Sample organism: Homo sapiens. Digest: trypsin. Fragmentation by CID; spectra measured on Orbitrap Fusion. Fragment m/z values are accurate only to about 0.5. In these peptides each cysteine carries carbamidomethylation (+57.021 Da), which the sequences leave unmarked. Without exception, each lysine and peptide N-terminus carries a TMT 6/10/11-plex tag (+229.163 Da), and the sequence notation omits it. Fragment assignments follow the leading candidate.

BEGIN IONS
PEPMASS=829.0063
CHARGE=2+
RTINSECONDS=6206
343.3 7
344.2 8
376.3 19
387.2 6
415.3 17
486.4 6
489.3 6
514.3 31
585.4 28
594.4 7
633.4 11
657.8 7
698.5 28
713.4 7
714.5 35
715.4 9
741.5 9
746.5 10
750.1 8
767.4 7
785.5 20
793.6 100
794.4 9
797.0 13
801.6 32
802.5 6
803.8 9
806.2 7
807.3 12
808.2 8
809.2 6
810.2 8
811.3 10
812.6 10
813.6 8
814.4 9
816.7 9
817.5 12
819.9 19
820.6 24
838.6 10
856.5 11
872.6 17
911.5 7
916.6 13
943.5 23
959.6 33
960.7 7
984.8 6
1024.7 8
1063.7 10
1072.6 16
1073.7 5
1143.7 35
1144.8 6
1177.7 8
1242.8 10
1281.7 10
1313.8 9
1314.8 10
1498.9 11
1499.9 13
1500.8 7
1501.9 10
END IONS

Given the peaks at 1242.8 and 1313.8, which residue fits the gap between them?
The spacing comes out at 71.0. That corresponds to alanine (A), residue mass 71.0.

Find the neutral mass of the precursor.
Neutral mass = 2 × (m/z − 1.00728) = 1655.998 Da.

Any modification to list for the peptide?
None to report.

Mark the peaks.
714.5 y4 | 1143.7 y9 | 959.6 y7 | 801.6 y5 | 514.3 b3 | 698.5 b5 | 585.4 b4 | 943.5 b8 | 785.5 b6 | 376.3 y1 | 819.9 parent-18(2+) | 415.3 b2 | 872.6 y6 | 1072.6 y8 | 856.5 b7 | 1242.8 y10 | 1281.7 b11 | 838.6 b7-18 | 715.4 y4 iso1 | 1313.8 y11 | 344.2 b1 | 767.4 b6-18 | 960.7 y7 iso1 | 387.2 a2 | 489.3 y2 | 802.5 y5 iso1 | 1144.8 y9 iso1 | 486.4 a3 | 1073.7 y8 iso1

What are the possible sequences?
NAVALSASPQLK (0.99)

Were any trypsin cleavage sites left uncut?
No missed sites.

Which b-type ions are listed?
b1, b2, b3, b4, b5, b6, b7, b8 and b11.

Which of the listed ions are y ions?
y1, y2, y4, y5, y6, y7, y8, y9, y10 and y11.

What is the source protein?
DNA topoisomerase 2-binding protein 1 (TOPBP1, Q92547), residues 881 to 892.